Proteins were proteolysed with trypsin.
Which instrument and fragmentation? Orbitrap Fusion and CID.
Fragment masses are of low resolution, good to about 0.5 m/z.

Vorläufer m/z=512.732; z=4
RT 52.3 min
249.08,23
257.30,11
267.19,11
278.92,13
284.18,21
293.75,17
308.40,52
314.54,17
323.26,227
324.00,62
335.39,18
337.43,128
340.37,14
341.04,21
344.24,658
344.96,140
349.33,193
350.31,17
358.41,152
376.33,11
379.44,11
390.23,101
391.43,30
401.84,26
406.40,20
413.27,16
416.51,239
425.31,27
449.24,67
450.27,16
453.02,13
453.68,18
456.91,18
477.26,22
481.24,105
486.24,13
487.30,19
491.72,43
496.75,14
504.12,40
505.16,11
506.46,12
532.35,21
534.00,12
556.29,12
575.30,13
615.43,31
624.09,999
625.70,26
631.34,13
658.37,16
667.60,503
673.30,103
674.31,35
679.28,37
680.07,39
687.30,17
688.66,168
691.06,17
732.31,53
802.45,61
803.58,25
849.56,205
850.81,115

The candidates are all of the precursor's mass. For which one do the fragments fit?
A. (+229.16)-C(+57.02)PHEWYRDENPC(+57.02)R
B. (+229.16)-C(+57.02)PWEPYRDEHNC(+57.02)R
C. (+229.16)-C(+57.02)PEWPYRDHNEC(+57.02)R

Result: B, (+229.16)-C(+57.02)PWEPYRDEHNC(+57.02)R. The counts of b and y ions that match are 6 for A, 16 for B and 10 for C.

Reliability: confident
Fragment matches:
624.09: y9^2+
667.60: b8^2+
416.51: y9^3+
688.66: y10^2+
358.41: y5^2+
337.43: b3^2+
673.30: b3
390.23: b1
449.24: y3
802.45: b4
674.31: b3 iso1
803.58: b4 iso1
450.27: y3 iso1